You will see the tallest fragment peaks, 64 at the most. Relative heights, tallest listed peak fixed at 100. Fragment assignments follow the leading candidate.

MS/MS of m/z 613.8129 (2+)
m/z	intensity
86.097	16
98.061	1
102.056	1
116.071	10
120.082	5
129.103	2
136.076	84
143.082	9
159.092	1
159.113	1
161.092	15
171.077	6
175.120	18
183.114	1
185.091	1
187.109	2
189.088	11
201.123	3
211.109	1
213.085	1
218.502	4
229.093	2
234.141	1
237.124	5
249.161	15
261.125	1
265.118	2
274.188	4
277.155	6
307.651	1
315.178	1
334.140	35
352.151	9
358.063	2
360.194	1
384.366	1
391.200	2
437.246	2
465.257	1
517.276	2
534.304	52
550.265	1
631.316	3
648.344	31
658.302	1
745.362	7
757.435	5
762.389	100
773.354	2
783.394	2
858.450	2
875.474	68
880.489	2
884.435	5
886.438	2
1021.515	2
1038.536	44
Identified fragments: y1 +R = 175.120; y2 +V = 274.188; y4 +PY = 534.304; y5 +N = 648.344; y6 +N = 762.389; y7 +L = 875.474; y8 +Y = 1038.536; b2 +ST = 189.088; b3 +Y = 352.151; y4-NH3 = 517.276; y5-NH3 = 631.316; y6-NH3 = 745.362; y7-NH3 = 858.450; y8-NH3 = 1021.515; b2-H2O = 171.077; b3-H2O = 334.140; b7-NH3 = 773.354; a2 = 161.092; NN internal = 229.093; TY-CO internal = 237.124; YL-CO internal = 249.161; PY internal = 261.125; TY internal = 265.118; YL internal = 277.155; PYV internal = 360.194; YLN internal = 391.200; imm L/I = 86.097; imm Y = 136.076
Rank 1: STYLNNPYVR, probability 99%
Modifications: none
Formula: C55H83N15O17
Calculated mass: 1225.6091 Da
Precursor error: +1.7 ppm
Cleavages seen: 7 of 9
Species: Homo sapiens
Measured neutral mass: 1225.611 Da
Residues the ladder does not order: S1-T2, P7-Y8

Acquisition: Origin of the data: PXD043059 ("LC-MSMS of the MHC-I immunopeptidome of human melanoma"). The analysed material came from Homo sapiens. Experimental condition: extract: MHC class I immunoprecipitated peptides. The analysis was done without digesting the sample with a protease. MS/MS acquired on orbitrap.